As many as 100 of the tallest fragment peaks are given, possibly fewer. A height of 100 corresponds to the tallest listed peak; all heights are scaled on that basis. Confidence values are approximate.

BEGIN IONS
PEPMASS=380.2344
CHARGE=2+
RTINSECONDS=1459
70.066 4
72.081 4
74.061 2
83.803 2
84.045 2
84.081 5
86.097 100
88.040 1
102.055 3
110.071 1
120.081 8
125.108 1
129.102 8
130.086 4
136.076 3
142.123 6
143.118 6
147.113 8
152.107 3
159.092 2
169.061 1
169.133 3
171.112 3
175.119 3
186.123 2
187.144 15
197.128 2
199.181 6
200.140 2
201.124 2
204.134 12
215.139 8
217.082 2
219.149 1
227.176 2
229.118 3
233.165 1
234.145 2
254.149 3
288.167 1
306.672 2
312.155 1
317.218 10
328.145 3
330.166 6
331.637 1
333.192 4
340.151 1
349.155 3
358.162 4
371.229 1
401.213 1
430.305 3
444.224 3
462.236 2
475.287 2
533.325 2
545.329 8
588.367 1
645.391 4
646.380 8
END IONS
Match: LTDIIGK (99%)
Elemental formula: C34H62N8O11; Cleavages seen: 6 of 6; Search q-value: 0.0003; Source protein: Acetyl-CoA carboxylase (PSYICH_LOCUS350, A0A9P0CJ11); Protein positions: 1851-1857; Protein's organism: Psylliodes chrysocephalus
Explained peaks:
* 74.061 = immonium T
* 84.081 = immonium K-NH3
* 86.097 = immonium L/I
* 88.040 = immonium D
* 129.102 = y1-H2O
* 130.086 = y1-NH3
* 143.118 = internal IG-CO
* 147.113 = y1
* 171.112 = internal IG
* 186.123 = y2-H2O
* 187.144 = a2
* 197.128 = b2-H2O
* 199.181 = internal II-CO
* 201.124 = internal DI-CO
* 204.134 = y2
* 215.139 = b2
* 217.082 = internal TD
* 227.176 = internal II
* 229.118 = internal DI
* 312.155 = b3-H2O
* 317.218 = y3
* 330.166 = b3
* 371.229 = prec-H2O(2+)
* 430.305 = y4
* 545.329 = y5
* 646.380 = y6

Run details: The sample was obtained from Psylliodes chrysocephalus. The study asks whether the microRNA pathway regulates obligatory summer dormancy (aestivation) in the cabbage stem flea beetle. Female adults fed dsRNA against Dicer-1 and Drosha, or control dsRNA against GFP, were sampled before aestivation (5 days) and during aestivation (15 days), with controls also at 30 days. Whole-body proteomes were compared by label-free quantification. Experimental condition: material: whole body, adult females (pool of 4). For digestion, trypsin was used. Instrument: Q Exactive (fragmentation by HCD).